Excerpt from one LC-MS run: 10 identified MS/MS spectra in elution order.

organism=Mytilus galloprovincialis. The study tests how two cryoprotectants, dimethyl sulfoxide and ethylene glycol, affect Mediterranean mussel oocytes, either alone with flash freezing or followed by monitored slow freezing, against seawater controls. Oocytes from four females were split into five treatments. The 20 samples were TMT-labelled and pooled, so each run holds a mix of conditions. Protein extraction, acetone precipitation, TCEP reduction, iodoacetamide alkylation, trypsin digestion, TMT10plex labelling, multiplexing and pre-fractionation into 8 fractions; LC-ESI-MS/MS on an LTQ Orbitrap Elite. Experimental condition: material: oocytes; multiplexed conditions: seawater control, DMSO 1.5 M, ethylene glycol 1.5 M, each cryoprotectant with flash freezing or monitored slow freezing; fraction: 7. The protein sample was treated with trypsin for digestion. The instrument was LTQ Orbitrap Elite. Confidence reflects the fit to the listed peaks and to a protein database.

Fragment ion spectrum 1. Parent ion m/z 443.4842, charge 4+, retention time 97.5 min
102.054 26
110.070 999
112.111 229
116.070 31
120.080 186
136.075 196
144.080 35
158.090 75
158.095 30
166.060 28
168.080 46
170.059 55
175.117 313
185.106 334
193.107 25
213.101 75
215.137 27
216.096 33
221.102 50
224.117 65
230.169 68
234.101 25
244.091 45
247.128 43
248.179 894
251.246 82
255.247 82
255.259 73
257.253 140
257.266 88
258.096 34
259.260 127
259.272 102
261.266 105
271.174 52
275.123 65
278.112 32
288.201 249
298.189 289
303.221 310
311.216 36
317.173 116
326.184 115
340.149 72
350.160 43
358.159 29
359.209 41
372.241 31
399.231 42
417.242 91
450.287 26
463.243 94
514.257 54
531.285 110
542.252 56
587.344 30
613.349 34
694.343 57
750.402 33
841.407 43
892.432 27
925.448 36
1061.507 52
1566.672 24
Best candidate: (tmt)-LWYHTFYNELR
Confidence in the match: fairly confident
Other contenders: n/a
From protein: Actin (MGAL_10B078516, A0A8B6EF40)
Neutral mass: 1769.908 Da
Labelled peaks: 102.054 = E immonium; 110.070 = H immonium; 120.080 = F immonium; 136.075 = Y immonium; 158.090 = y1-NH3; 175.117 = y1; 230.169 = tag ion; 271.174 = y2-NH3; 288.201 = y2; 399.231 = y3-H2O; 417.242 = y3; 514.257 = y4-NH3; 531.285 = y4; 694.343 = y5; 841.407 = y6; 1061.507 = y8-H2O

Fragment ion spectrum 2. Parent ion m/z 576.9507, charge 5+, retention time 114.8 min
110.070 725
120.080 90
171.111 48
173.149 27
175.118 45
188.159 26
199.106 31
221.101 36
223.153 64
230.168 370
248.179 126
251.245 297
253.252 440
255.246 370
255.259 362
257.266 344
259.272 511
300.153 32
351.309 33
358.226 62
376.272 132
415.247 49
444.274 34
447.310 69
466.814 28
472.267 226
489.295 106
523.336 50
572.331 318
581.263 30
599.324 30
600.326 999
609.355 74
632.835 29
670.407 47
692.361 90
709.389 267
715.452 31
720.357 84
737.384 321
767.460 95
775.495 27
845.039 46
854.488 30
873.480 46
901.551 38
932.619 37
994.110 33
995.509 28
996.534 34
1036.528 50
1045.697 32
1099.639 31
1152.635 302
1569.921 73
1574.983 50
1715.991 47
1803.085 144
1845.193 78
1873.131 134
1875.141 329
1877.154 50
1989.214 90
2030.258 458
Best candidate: (tmt)-QGGQHIADISK(tmt)EIIQK(tmt)AK(tmt)
Confidence in the match: confident
Other contenders: n/a
From protein: Vitellogenin (MGAL_10B083961, A0A8B6F3S5)
Neutral mass: 2879.717 Da
Labelled peaks: 110.070 = H immonium; 230.168 = tag ion; 300.153 = int(IAD); 358.226 = b1; 376.272 = y1; 415.247 = b2; 444.274 = a3; 447.310 = y2; 466.814 = y4++; 472.267 = b3; 572.331 = a4; 600.326 = b4; 709.389 = a5; 715.452 = y13+++; 720.357 = b5-NH3; 737.384 = b5; 932.619 = y4; 1036.528 = b8; 1045.697 = y5; 1845.193 = y10

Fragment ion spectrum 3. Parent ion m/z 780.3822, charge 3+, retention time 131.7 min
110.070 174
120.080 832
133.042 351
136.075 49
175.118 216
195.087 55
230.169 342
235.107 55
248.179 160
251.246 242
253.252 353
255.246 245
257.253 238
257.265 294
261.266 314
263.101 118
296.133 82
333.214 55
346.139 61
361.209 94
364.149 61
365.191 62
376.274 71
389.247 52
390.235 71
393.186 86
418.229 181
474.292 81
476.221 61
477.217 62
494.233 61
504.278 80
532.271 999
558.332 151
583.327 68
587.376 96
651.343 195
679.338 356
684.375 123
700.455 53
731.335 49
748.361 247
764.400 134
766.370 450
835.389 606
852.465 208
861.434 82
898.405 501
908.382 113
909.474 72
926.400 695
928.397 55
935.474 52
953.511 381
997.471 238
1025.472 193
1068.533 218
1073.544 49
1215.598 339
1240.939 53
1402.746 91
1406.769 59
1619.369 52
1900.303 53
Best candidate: (tmt)-GMNFSC(cam)VVFDTAPTGHTLR
Confidence in the match: confident
Other contenders: n/a
From protein: ATPase ASNA1 homolog (MGAL_10B034514, A0A8B6GEY3)
Neutral mass: 2338.125 Da
Labelled peaks: 110.070 = H immonium; 120.080 = F immonium; 133.042 = C(cam) immonium; 175.118 = y1; 195.087 = int(GH); 230.169 = tag ion; 235.107 = int(FS); 263.101 = int(FD); 296.133 = int(TGH); 346.139 = int(FDT-H2O); 364.149 = int(FDT); 389.247 = y3; 390.235 = a2; 393.186 = int(PTGH); 418.229 = b2; 494.233 = int(PTGHT); 504.278 = a3; 532.271 = b3; 583.327 = y5; 651.343 = a4; 679.338 = b4; 684.375 = y6; 748.361 = b5-H2O; 764.400 = y7-NH3; 766.370 = b5; 852.465 = y8; 898.405 = a6; 908.382 = b6-H2O; 926.400 = b6; 953.511 = y9; 997.471 = a7; 1025.472 = b7; 1068.533 = y10; 1215.598 = y11

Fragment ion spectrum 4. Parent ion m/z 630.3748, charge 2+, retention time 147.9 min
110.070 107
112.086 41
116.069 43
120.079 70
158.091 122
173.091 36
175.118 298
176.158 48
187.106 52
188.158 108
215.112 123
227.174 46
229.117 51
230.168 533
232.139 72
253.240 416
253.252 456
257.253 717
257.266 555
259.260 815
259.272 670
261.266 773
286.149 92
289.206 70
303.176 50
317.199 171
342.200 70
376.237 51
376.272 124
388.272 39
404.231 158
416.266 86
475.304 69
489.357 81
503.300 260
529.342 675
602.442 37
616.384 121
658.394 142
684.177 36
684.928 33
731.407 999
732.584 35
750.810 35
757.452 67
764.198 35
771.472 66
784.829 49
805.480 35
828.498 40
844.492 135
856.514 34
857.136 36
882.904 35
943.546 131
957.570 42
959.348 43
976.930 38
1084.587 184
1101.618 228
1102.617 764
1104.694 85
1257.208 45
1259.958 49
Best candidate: (tmt)-SSVLDILAGR
Confidence in the match: confident
Other contenders: n/a
From protein: ATP-binding cassette sub-family G member 2-like (abcg2, K0JB75)
Neutral mass: 1258.735 Da
Labelled peaks: 112.086 = R-NH3 immonium; 158.091 = y1-NH3; 175.118 = y1; 215.112 = y2-NH3; 230.168 = tag ion; 232.139 = y2; 286.149 = y3-NH3; 289.206 = a1; 303.176 = y3; 317.199 = b1; 342.200 = int(LDI); 376.237 = a2; 404.231 = b2; 475.304 = a3; 503.300 = b3; 529.342 = y5; 616.384 = b4; 731.407 = b5; 757.452 = y7; 844.492 = b6; 856.514 = y8; 943.546 = y9; 957.570 = b7

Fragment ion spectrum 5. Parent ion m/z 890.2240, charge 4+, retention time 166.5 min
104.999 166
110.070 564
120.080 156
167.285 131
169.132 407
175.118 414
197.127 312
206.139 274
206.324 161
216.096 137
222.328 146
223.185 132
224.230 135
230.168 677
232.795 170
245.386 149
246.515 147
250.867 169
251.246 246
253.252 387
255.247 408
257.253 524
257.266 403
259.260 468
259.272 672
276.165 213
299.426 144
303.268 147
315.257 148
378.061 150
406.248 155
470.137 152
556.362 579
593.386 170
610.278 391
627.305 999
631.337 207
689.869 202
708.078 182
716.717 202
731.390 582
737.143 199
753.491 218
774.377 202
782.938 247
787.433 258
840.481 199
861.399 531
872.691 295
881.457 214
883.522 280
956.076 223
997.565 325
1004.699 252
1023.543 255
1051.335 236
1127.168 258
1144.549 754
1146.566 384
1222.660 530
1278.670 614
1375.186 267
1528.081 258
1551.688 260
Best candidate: (tmt)-LNVPVMGGHSGVTIIPVISQANPSVSFPPEER
Confidence in the match: fairly confident
Other contenders: n/a
From protein: Malate dehydrogenase (MGAL_10B042068, A0A8B6C2Y2)
Neutral mass: 3556.867 Da
Labelled peaks: 110.070 = H immonium; 120.080 = F immonium; 175.118 = y1; 230.168 = tag ion; 315.257 = a1; 556.362 = b3; 610.278 = y5-NH3; 627.305 = y5; 731.390 = b13-NH3++; 774.377 = y6; 787.433 = b14-H2O++; 861.399 = y7; 883.522 = b6; 997.565 = b8; 1144.549 = y10; 1278.670 = b11

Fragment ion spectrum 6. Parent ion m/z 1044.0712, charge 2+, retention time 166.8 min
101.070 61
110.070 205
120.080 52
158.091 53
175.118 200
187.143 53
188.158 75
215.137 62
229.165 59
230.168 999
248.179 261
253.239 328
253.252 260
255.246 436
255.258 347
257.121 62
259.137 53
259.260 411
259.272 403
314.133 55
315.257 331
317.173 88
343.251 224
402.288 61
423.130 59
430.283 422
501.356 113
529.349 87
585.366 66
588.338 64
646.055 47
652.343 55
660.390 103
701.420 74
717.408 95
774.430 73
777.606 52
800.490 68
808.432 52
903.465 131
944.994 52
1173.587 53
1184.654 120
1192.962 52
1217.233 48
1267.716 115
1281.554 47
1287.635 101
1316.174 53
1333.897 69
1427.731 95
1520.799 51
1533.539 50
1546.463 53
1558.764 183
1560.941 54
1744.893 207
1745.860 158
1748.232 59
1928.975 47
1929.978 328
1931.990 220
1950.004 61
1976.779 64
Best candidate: (tmt)-ISVMGGEQAANVLAQITR
Confidence in the match: confident
Other contenders: n/a
From protein: 3-methylcrotonyl-CoA carboxylase beta subunit (MGAL_10B072787, A0A8B6H8P4)
Neutral mass: 2086.128 Da
Labelled peaks: 101.070 = Q immonium; 158.091 = y1-NH3; 175.118 = y1; 230.168 = tag ion; 257.121 = int(AAN); 259.137 = y2-NH3; 315.257 = a1; 343.251 = b1; 402.288 = a2; 430.283 = b2; 501.356 = a3; 529.349 = b3; 588.338 = y5; 660.390 = b4; 701.420 = y6; 717.408 = b5; 774.430 = b6; 800.490 = y7; 903.465 = b7; 1173.587 = b10; 1184.654 = y11; 1287.635 = b11; 1427.731 = y14; 1558.764 = y15; 1744.893 = y17

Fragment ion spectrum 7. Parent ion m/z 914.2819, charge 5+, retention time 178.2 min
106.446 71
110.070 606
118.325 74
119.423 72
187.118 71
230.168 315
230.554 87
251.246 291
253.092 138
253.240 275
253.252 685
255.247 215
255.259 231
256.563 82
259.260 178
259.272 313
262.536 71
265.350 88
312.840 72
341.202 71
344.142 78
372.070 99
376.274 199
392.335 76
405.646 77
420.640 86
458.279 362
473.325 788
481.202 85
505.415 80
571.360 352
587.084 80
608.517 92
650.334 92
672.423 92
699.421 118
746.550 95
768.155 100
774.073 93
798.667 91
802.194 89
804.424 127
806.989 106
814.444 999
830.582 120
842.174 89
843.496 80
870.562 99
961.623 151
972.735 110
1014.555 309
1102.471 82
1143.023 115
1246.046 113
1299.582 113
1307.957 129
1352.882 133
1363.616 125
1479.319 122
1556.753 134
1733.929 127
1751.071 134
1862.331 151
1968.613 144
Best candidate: (tmt)-EVIQDVTLHDLDIANARPQGGQDIMSMMGQLMK(tmt)PK(tmt)
Confidence in the match: fairly confident
Other contenders: n/a
From protein: RuvB-like helicase (MGAL_10B093938, A0A8B6CPS6)
Neutral mass: 4566.373 Da
Labelled peaks: 110.070 = H immonium; 230.168 = tag ion; 344.142 = int(DLD); 376.274 = y1; 458.279 = b2; 473.325 = y2; 481.202 = int(HDLD); 571.360 = b3; 699.421 = b4; 804.424 = b12++; 814.444 = b5; 830.582 = y3; 961.623 = y4; 1014.555 = b7

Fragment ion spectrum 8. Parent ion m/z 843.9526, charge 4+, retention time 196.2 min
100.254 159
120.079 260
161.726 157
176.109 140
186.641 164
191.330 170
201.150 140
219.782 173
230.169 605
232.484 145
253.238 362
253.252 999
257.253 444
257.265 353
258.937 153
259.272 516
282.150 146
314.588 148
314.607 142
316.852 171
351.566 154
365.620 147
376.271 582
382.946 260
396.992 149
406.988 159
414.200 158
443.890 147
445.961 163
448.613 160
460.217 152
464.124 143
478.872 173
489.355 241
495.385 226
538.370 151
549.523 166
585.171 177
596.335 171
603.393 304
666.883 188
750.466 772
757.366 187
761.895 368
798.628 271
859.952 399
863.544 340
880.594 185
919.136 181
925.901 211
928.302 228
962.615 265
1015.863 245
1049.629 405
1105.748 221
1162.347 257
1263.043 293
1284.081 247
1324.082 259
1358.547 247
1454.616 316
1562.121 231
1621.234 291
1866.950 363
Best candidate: (tmt)-FNK(tmt)VEDMAELTC(cam)LNEASVLFNLK(tmt)
Confidence in the match: fairly confident
Other contenders: n/a
Neutral mass: 3371.781 Da
Labelled peaks: 120.079 = F immonium; 230.169 = tag ion; 376.271 = y1; 489.355 = y2; 596.335 = b6++; 603.393 = y3; 750.466 = y4; 761.895 = b9++; 859.952 = b11-H2O++; 863.544 = y5; 962.615 = y6

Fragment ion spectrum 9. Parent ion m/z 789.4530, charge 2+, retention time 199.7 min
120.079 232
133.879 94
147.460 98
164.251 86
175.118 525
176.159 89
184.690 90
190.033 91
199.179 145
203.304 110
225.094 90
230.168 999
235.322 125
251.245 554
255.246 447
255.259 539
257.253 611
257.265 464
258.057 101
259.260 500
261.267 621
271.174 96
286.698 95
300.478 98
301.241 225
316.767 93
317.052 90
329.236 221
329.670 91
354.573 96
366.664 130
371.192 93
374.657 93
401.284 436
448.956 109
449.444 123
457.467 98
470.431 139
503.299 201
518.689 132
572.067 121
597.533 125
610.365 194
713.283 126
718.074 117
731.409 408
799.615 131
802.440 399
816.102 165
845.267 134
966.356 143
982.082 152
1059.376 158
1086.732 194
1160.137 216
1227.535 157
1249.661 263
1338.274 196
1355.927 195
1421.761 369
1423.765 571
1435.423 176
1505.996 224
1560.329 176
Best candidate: (tmt)-VSSIDAFLDLIR
Confidence in the match: confident
Other contenders: n/a
From protein: Amino acid transporter (MGAL_10B027550, A0A8B6ELF1)
Neutral mass: 1576.891 Da
Labelled peaks: 120.079 = F immonium; 175.118 = y1; 230.168 = tag ion; 271.174 = y2-NH3; 301.241 = a1; 329.236 = b1; 401.284 = y3; 503.299 = b3; 731.409 = b5; 802.440 = b6; 1249.661 = y11

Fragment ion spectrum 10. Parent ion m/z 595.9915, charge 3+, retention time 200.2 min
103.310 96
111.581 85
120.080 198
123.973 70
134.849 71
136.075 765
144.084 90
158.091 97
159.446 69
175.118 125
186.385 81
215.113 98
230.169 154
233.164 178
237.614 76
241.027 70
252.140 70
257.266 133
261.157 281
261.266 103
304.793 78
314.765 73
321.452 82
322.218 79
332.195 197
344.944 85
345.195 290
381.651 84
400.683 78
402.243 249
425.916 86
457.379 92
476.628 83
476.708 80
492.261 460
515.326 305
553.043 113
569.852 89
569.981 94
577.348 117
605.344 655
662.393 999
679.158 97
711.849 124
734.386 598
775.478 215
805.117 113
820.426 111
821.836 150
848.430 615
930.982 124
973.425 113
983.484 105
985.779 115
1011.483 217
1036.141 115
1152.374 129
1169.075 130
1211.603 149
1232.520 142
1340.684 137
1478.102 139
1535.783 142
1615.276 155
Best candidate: (tmt)-DFLENYIFLAVGR
Confidence in the match: confident
Other contenders: n/a
From protein: RNA helicase (MGAL_10B055358, A0A8B6C6W9)
Neutral mass: 1784.953 Da
Labelled peaks: 120.080 = F immonium; 136.075 = Y immonium; 158.091 = y1-NH3; 175.118 = y1; 215.113 = y2-NH3; 230.169 = tag ion; 233.164 = int(FL-CO); 261.157 = int(FL); 332.195 = int(FLA); 345.195 = b1; 402.243 = y4; 492.261 = b2; 515.326 = y5; 577.348 = a3; 605.344 = b3; 662.393 = y6; 734.386 = b4; 775.478 = y7; 848.430 = b5; 1011.483 = b6